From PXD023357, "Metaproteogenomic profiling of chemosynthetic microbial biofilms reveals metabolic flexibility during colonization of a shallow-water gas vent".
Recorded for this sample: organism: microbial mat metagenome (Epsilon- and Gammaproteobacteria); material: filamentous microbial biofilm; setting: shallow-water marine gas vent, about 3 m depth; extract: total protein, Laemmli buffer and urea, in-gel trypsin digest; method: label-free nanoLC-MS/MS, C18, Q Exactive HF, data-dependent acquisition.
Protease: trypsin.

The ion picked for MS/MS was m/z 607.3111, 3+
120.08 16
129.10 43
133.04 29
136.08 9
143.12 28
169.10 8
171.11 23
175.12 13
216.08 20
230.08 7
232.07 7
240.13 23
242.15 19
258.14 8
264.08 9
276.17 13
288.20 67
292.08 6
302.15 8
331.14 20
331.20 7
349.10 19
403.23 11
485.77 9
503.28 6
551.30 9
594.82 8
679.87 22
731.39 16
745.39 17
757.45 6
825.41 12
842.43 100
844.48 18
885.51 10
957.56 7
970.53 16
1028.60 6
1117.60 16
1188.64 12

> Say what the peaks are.
y1 +R (175.12) | y2 +L (288.20) | y3 +D (403.23) | y7 (842.43) | y8 +K (970.53) | y8^2+ (485.77) | y9 +F (1117.60) | y10 +A (1188.64) | y10^2+ (594.82) | y12^2+ +GL (679.87) | y14^2+ +C(+57.02)M (825.41) | b2 +VA (171.11) | b3 +C(+57.02) (331.14) | a2 (143.12) | internal AC(+57.02) (232.07) | internal GLA (242.15) | internal C(+57.02)M-CO (264.08) | internal FK (276.17) | internal C(+57.02)M (292.08) | internal MGL (302.15) | internal C(+57.02)MG (349.10) | imm(F) (120.08) | imm(C(cam)) (133.04)

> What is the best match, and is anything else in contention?
VAC(+57.02)MGLAFKPNIDDLR
ID confidence: secure
Alternative assignments: n/a

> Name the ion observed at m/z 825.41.
It is y14^2+ at m/z 825.41: the last 14 residues (CMGLAFKPNIDDLR), charge 2+.